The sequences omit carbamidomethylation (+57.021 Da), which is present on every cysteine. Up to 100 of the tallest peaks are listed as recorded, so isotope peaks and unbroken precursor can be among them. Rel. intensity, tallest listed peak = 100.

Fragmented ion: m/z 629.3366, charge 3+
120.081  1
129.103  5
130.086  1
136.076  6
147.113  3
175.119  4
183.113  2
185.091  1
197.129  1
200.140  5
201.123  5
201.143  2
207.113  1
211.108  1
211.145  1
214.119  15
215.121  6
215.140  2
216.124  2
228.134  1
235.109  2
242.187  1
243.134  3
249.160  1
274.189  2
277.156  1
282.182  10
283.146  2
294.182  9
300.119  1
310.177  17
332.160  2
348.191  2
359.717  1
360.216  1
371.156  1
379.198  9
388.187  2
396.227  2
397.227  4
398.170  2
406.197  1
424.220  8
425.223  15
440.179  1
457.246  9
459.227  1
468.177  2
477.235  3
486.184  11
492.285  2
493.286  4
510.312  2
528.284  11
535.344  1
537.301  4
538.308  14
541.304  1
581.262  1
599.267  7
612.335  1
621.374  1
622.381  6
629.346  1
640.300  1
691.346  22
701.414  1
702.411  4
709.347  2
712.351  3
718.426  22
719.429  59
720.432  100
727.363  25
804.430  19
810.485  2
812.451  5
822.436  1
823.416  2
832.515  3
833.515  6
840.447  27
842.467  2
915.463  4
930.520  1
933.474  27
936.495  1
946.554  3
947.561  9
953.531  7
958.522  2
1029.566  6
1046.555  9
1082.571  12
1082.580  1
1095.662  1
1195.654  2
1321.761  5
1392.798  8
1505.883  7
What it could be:
- KLPSDADLLELYAYFK [0.99]
Chemical formula: C90H136N18O26; Calculated monoisotopic mass: 1884.9873 Da; Precursor mass error: +0.3 ppm; Intensity explained: 37%; Source protein: Acyl-CoA-binding protein homolog (LOC113504646, A0A7E5WQ46); Organism: Trichoplusia ni; Precursor neutral mass: 1884.988 Da
Labelled peaks:
Imm-F	120.081
y1-18	129.103
y1-17	130.086
Imm-Y	136.076
y1	147.113
b2	242.187
y2-17	277.156
y2	294.182
int PSD	300.119
int LYA	348.191
int PSDA	371.156
int ELY-18	388.187
int YAY	398.170
int ELY	406.197
y3	457.246
int ELYA	477.235
int PSDAD	486.184
y4	528.284
b5	541.304
int PSDADL	599.267
b6	612.335
y5	691.346
b7-18	709.347
b7	727.363
y6	804.430
a8	812.451
b8-18	822.436
b8-17	823.416
b8	840.447
y7-18	915.463
y7	933.474
b9	953.531
y8	1046.555
b10	1082.571
b11	1195.654

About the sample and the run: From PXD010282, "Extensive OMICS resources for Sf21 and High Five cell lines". The study covers Spodoptera frugiperda and Trichoplusia ni. Digested with trypsin. Where isotope peaks gave a fragment's charge, it was converted to its singly charged m/z.